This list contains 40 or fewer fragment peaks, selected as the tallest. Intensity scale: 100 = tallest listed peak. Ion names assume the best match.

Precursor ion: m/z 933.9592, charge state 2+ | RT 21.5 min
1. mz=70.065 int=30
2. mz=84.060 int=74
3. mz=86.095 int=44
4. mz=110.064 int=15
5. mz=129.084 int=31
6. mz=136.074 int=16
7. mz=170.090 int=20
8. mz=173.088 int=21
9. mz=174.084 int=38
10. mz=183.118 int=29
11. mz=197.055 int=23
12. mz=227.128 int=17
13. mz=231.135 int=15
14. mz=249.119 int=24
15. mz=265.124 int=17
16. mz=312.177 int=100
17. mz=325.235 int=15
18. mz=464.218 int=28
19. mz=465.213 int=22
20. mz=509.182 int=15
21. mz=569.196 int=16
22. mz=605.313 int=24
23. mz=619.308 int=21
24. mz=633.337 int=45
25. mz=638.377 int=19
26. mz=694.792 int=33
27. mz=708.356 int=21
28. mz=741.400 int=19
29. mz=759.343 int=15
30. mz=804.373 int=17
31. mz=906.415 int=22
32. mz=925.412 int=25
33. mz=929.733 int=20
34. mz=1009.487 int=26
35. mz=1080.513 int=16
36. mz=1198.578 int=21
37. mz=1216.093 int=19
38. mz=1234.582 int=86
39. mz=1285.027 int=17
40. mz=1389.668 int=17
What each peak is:
y2	312.177
y11	1234.582
b5	633.337
immonium L/I	86.095
immonium P	70.065
y8	1009.487
parent-17^2	925.412
y6	708.356
y9	1080.513
Likeliest peptide: DKFEIPGAWDLPADHR
Reliability: highly likely
Modifications: none
Molecular formula: C85H123N23O25
Theoretical neutral mass: 1865.9060 Da
Matched intensity: 36%
Bond coverage: 5 of 15
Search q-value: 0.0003
Source protein: 2-oxoglutarate dehydrogenase, mitochondrial (LOC413768, A0A7M7MNB4)
Position in protein: 273-288
Protein's organism: Apis mellifera
Measured neutral mass: 1865.904 Da
Residues the ladder does not order: D1-I5, P6-G7, W9-D10, L11-D14, H15-R16

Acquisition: The sample derives from Apis mellifera. Semen from mature males pooled, sperm pelleted by repeated centrifugation in Hayes solution; trypsin digestion; MudPIT: strong cation exchange then C18 reverse-phase HPLC on Agilent QTOF; 2D PAGE spots on C18 with Agilent ion trap. The sample: material: sperm; time: adult male, 2-3 weeks after emergence; method: MudPIT, strong cation exchange then C18, Agilent QTOF. Protease used: trypsin.